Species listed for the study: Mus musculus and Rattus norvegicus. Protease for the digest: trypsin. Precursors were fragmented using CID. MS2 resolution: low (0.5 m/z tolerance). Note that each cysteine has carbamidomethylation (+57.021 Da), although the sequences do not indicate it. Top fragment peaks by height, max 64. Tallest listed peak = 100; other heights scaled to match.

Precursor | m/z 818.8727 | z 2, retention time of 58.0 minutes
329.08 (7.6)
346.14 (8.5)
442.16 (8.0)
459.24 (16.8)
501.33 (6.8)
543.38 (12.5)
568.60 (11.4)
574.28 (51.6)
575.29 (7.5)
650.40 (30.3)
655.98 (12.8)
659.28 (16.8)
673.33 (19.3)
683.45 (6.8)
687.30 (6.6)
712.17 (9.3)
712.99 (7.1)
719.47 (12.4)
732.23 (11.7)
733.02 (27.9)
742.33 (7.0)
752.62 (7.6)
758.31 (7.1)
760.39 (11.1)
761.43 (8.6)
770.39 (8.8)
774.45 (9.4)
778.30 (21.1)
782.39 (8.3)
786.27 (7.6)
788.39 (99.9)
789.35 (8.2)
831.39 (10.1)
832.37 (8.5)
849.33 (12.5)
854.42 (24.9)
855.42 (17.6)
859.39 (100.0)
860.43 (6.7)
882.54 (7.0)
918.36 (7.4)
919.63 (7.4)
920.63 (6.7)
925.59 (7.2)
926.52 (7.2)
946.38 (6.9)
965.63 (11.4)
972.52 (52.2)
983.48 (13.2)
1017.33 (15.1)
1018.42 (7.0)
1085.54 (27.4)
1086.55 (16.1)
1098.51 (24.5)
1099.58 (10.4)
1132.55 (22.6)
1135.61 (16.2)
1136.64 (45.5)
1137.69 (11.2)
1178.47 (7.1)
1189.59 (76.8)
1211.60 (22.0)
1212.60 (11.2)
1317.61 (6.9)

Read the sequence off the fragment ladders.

The neutral mass is 1635.731 Da for the 2+ precursor at m/z 818.8727.

Take water plus a proton (19.018) as the start and read the y series from the C-terminus:
y? 346.14: +327.12 = unidentified residues
y? 459.24: +113.10 = L/I
y? 574.28: +115.04 = D
y? 673.33: +99.05 = V
y? 788.39: +115.06 = possibly D
y? 859.39: +71.00 = A
y? 972.52: +113.13 = L/I
y? 1132.55: +160.03 = C(+57.02)
y? 1189.59: +57.04 = G
y? 1317.61: +128.02 = K/Q
Going from the last y ion to the whole peptide (MH+): 319.13 = maybe R + Y; order not shown

Starting from a proton (1.007), the b series reads from the N-terminus:
b? 778.30: +777.29 = unidentified residues
b? 849.33: +71.03 = A
b? 1178.47: +329.14 = unidentified residues

From these steps alone: <319.13>(K/Q)GCLA<115.06>VDL<327.12>. Read L as L or I.

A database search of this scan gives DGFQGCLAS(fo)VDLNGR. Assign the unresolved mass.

319.13 Da is DGF, whose residues add up to 319.117.
115.06 Da is S(fo), whose residues add up to 115.027.
327.12 Da is NGR, whose residues add up to 327.166.
The whole peptide comes to 1635.731 Da, against 1635.731 measured.

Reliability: highly likely, 90%
What each peak is: {"329.08": "y3-NH3", "346.14": "y3", "442.16": "y4-NH3", "459.24": "y4", "574.28": "y5", "575.29": "y5 iso1", "650.40": "y12-H2O++", "659.28": "y12++", "673.33": "y6", "733.02": "y13++", "760.39": "b7-H2O", "770.39": "y7-H2O", "778.30": "b7", "788.39": "y7", "789.35": "y7 iso1", "831.39": "b8-H2O", "849.33": "b8", "859.39": "y8", "860.43": "y8 iso1", "946.38": "b9-H2O", "972.52": "y9", "1132.55": "y10", "1178.47": "b11", "1189.59": "y11", "1317.61": "y12"}